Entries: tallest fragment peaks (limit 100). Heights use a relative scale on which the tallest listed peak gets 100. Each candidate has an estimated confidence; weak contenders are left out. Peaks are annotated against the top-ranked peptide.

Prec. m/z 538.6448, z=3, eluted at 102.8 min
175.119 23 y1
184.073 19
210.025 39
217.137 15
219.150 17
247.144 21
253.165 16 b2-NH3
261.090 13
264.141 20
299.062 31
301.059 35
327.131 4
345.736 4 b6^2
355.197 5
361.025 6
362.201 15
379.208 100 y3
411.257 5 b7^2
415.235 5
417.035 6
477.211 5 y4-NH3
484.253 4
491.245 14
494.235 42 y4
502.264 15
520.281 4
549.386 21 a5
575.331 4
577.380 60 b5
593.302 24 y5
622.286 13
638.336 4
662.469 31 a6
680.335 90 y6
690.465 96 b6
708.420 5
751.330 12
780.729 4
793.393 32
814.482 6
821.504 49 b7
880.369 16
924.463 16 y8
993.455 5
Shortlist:
1. IRPPLIMLSVDGFR [secure]
Molecular formula: C74H124N20O18S
Bond coverage: 8 of 13
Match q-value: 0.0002
Residues the ladder does not order: I1-L5, G12-F13

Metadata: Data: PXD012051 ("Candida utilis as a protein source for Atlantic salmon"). Sample organism: Salmo salar. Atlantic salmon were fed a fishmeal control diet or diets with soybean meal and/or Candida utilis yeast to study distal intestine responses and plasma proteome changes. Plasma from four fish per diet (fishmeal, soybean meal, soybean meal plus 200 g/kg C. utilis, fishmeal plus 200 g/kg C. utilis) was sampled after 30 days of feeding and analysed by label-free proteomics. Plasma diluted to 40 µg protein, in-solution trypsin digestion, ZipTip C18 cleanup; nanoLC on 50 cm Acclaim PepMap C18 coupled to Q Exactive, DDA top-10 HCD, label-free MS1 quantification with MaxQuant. Sample details: material: blood plasma. Digestion was done with trypsin. The experiment used Q Exactive as its mass spectrometer.